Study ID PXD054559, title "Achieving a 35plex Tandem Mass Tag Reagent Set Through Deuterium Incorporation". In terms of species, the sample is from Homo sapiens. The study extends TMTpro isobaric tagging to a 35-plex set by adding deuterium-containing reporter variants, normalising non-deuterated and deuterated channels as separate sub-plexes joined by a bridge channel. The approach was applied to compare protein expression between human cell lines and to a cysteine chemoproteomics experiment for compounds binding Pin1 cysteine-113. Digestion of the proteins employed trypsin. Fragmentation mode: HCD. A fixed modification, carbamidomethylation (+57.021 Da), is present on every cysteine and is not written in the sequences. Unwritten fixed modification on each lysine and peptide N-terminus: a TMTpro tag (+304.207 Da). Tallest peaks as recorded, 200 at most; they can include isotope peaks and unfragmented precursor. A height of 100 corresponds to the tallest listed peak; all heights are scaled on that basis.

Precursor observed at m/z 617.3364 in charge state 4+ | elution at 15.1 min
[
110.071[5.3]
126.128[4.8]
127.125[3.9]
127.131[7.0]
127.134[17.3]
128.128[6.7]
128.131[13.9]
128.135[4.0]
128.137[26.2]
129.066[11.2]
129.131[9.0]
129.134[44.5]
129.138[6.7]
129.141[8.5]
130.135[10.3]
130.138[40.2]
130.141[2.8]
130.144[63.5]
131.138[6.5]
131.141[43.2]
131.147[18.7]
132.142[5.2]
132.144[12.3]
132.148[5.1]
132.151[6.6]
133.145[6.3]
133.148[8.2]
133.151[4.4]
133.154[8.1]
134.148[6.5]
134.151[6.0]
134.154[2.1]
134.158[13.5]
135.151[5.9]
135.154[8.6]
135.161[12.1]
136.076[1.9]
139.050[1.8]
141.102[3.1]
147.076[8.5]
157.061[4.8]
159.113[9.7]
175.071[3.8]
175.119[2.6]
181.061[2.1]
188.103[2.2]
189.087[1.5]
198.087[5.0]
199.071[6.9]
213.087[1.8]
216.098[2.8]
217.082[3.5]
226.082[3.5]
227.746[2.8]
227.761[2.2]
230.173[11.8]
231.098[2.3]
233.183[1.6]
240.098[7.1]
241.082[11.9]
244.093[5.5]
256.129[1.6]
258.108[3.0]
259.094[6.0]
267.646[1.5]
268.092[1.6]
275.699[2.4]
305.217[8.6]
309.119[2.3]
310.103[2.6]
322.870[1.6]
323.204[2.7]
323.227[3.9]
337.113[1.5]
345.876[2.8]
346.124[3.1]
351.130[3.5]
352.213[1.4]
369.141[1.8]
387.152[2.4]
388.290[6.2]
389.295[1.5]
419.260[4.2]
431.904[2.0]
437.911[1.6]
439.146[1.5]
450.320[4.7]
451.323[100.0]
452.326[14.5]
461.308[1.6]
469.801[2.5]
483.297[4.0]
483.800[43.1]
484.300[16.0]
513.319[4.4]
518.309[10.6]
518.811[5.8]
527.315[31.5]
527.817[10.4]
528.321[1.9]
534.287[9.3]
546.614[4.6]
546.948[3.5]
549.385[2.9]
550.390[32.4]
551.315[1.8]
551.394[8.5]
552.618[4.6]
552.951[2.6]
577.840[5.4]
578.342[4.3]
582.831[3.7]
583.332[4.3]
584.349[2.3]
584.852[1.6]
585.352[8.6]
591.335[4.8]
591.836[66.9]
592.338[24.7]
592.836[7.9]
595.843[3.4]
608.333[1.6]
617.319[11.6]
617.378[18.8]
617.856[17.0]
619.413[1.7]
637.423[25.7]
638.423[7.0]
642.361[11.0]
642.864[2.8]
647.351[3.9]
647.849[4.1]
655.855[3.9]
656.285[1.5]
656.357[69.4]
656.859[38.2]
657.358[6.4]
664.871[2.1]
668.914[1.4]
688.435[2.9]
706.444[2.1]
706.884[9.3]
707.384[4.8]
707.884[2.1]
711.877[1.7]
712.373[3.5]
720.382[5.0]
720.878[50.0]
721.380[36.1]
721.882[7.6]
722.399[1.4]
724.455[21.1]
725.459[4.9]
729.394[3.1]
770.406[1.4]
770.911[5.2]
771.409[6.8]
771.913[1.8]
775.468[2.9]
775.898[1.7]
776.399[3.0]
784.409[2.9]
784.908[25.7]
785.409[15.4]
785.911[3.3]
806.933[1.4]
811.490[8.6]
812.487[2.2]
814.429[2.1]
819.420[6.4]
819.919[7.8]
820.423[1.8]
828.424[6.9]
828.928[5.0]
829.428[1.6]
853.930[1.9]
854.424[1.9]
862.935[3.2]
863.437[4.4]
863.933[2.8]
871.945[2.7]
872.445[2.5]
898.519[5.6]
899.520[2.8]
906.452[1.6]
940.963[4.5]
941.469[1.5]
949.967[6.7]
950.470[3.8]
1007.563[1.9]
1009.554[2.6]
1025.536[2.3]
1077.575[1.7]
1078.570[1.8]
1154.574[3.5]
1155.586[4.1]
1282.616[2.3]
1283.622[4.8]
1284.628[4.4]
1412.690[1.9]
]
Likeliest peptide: NDKSEEEQSSSSVK (confidence 99%)
Precursor error: +4.0 ppm; Matched intensity: 80%; Bonds covered: 13 of 13; Source protein: Heterogeneous nuclear ribonucleoproteins C1/C2 (HNRNPC, P07910); Location: 230-243; Measured neutral mass: 2465.316 Da; Residues whose order the peaks leave open: none
Identified fragments:
mz,ion
451.323,y1 +K
550.390,y2 +V
275.699,y2^2
637.423,y3 +S
724.455,y4 +S
811.490,y5 +S
898.519,y6 +S
419.260,b1 +N
534.287,b2 +D
483.800,b3^2 +K
527.315,b4^2 +S
591.836,b5^2 +E
656.357,b6^2 +E
720.878,b7^2 +E
784.908,b8^2 +Q
828.424,b9^2 +S
871.945,b10^2 +S
619.413,y3-H2O
706.444,y4-H2O
1009.554,y7-NH3
518.309,b4-H2O^2
582.831,b5-H2O^2
647.351,b6-H2O^2
647.849,b6-NH3^2
711.877,b7-H2O^2
712.373,b7-NH3^2
775.898,b8-H2O^2
776.399,b8-NH3^2
819.420,b9-H2O^2
819.919,b9-NH3^2
862.935,b10-H2O^2
863.437,b10-NH3^2
906.452,b11-H2O^2
949.967,b12-H2O^2
147.076,SS-CO internal
157.061,SS-H2O internal
175.071,SS internal
188.103,QS-CO internal
189.087,SE-CO internal
198.087,QS-H2O internal
199.071,SE-H2O internal
216.098,QS internal
217.082,SE internal
231.098,EE-CO internal
240.098,EQ-H2O internal
241.082,EE-H2O internal
258.108,EQ internal
259.094,EE internal
346.124,SEE internal
369.141,EEQ-H2O internal
387.152,EEQ internal
305.217,intact tag
126.128,reporter
127.125,reporter
127.131,reporter
127.134,reporter
128.128,reporter
128.131,reporter
128.135,reporter
128.137,reporter
129.131,reporter
129.134,reporter
129.138,reporter
129.141,reporter
130.135,reporter
130.138,reporter
130.141,reporter
130.144,reporter
131.138,reporter
131.141,reporter
131.147,reporter
132.142,reporter
132.144,reporter
132.148,reporter
132.151,reporter
133.145,reporter
133.148,reporter
133.151,reporter
133.154,reporter
134.148,reporter
134.151,reporter
134.154,reporter
134.158,reporter
135.151,reporter
135.154,reporter
135.161,reporter
452.326,y1 13C
484.300,b3^2 13C
518.811,b4-H2O^2 13C
527.817,b4^2 13C
528.321,b4^2 13C2
551.394,y2 13C
583.332,b5-H2O^2 13C
592.338,b5^2 13C
592.836,b5^2 13C2
638.423,y3 13C
656.859,b6^2 13C
657.358,b6^2 13C2
721.380,b7^2 13C
721.882,b7^2 13C2
725.459,y4 13C
785.409,b8^2 13C
785.911,b8^2 13C2
812.487,y5 13C
820.423,b9-NH3^2 13C
828.928,b9^2 13C
829.428,b9^2 13C2
863.933,b10-NH3^2 13C
872.445,b10^2 13C
899.520,y6 13C
950.470,b12-H2O^2 13C